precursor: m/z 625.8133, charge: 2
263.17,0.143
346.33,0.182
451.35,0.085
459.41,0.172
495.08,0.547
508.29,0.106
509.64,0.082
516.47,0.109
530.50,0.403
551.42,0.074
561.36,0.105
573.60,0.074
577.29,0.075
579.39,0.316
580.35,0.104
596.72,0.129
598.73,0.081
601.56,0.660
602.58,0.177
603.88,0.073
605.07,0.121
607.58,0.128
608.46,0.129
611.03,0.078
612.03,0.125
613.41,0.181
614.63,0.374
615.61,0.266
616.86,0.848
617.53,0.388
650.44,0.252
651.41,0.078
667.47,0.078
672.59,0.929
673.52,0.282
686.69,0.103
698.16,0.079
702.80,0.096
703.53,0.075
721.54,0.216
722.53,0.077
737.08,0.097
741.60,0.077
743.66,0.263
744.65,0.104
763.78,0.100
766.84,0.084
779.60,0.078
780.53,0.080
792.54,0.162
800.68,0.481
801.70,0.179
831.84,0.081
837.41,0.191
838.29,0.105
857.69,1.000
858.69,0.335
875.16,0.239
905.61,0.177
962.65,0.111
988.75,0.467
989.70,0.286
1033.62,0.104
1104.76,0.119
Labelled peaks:
- b2, 263.17
- y4, 346.33
- b4, 451.35
- y5, 459.41
- y12^2, 495.08
- b5, 508.29
- y6, 530.50
- a6, 551.42
- b6-H2O, 561.36
- b6, 579.39
- b6 13C, 580.35
- y7, 601.56
- y7 13C, 602.58
- prec-H2O^2, 616.86
- b7, 650.44
- b7 13C, 651.41
- y8, 672.59
- y8 13C, 673.52
- b8-H2O, 703.53
- b8, 721.54
- b8 13C, 722.53
- y9, 743.66
- y9 13C, 744.65
- b9, 792.54
- y10, 800.68
- y10 13C, 801.70
- y11, 857.69
- y11 13C, 858.69
- b10, 905.61
- b11, 962.65
- y12, 988.75
- y12 13C, 989.70
- b12, 1033.62
- b13, 1104.76
Peptide matches:
1. FDMGGAAAALGAAK - 0.99
Mods: none
Explained intensity: 71%
Cleavages seen: 12 of 13
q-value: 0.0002
Neutral mass: 1249.612 Da
Residues whose order the peaks leave open: F1-D2

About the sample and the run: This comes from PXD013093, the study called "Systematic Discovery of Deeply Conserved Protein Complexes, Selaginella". Sampled organism(s): Selaginella moellendorffii. Experimental condition: run type: fraction series; material: green tissue; extract: native protein extract, size exclusion chromatography; fraction: SEC fraction 23. Protein digestion was performed with trypsin. The spectra were recorded on Orbitrap Fusion Lumos. Fragment masses are of low resolution, good to about 0.5 m/z.